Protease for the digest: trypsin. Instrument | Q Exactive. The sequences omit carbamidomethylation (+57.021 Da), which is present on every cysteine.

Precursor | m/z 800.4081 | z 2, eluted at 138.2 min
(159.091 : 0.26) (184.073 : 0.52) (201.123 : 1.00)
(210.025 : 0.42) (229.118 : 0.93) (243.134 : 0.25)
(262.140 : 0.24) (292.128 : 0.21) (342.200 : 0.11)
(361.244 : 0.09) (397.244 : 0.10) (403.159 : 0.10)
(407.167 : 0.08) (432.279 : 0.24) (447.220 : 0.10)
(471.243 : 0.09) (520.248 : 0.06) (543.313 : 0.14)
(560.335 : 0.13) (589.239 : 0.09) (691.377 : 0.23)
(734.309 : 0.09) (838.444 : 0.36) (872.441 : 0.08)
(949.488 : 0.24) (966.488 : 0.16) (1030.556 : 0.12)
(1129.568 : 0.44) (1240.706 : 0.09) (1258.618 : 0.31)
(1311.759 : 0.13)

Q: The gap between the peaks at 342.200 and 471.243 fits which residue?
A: The distance between the peaks is 129.043, which fits the residue mass of glutamate (E), 129.043.

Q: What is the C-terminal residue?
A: Lysine, K.

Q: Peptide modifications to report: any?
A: Yes, deamidation on N1.

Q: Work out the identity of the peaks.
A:
m/z 361.244: y(3)
m/z 432.279: y(4)
m/z 560.335: y(5)
m/z 691.377: y(6)
m/z 838.444: y(7)
m/z 1129.568: y(9)
m/z 1258.618: y(10)
m/z 229.118: b(2)
m/z 342.200: b(3)
m/z 471.243: b(4)
m/z 543.313: y(5)-NH3
m/z 201.123: a(2)
m/z 243.134: internal LE
m/z 292.128: internal YQ

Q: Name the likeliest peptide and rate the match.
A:
1. N[+0.9840]LLEYQFMQALTK [high]